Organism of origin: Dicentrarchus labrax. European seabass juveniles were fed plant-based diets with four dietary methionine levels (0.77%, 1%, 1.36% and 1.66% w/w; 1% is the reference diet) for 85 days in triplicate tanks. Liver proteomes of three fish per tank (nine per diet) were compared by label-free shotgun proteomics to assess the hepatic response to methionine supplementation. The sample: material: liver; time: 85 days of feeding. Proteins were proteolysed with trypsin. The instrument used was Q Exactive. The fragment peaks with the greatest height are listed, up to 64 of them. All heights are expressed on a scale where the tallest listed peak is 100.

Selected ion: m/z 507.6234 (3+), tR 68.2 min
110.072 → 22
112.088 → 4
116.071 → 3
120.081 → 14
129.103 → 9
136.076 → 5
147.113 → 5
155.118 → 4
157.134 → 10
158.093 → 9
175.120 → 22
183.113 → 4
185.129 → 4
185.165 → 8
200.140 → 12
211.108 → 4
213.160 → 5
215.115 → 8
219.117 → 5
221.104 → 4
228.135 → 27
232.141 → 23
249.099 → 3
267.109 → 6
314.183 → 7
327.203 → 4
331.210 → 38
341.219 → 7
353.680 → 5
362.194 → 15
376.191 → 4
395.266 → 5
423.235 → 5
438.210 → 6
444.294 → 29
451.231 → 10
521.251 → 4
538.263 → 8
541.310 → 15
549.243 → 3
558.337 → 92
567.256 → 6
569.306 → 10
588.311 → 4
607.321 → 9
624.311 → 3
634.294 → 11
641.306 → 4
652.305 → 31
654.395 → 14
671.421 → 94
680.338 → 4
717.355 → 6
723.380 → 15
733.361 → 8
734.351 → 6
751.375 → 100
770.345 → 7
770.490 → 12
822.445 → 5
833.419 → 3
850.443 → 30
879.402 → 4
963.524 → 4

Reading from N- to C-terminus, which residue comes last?
Arginine, i.e. R.

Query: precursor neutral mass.
With 1.00728 as the proton mass, (m/z − 1.00728) × 3 = 1519.848 Da.

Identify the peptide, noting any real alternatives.
ALEHSNVVINLVGR (confidence 0.99)

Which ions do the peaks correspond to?
175.12: y1, 232.14: y2, 331.21: y3, 444.29: y4, 558.34: y5, 671.42: y6, 770.49: y7, 185.13: b2, 451.23: b4, 538.26: b5, 652.31: b6, 751.38: b7, 376.19: b7^2+, 850.44: b8, 963.52: b9, 158.09: y1-NH3, 215.12: y2-NH3, 314.18: y3-NH3, 541.31: y5-NH3, 654.40: y6-NH3, 634.29: b6-H2O, 733.36: b7-H2O, 734.35: b7-NH3, 833.42: b8-NH3, 157.13: a2, 423.24: a4, 624.31: a6, 723.38: a7, 822.45: a8, 185.17: int. VI-CO, 200.14: int. IN-CO, 213.16: int. VI, 228.14: int. IN, 249.10: int. EH-H2O, 267.11: int. EH, 327.20: int. VIN, 341.22: int. INL, 438.21: int. HSNV, 110.07: immonium H, 112.09: immonium R-NH3

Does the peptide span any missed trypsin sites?
No.

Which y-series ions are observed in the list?
y1, y2, y3, y4, y5, y6 and y7.

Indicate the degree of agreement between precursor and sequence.
Calculated m/z 507.6230 implies an error of +0.9 ppm.

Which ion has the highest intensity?
The m/z 751.375 peak is b7, meaning the first 7 residues (ALEHSNV), charge 1+.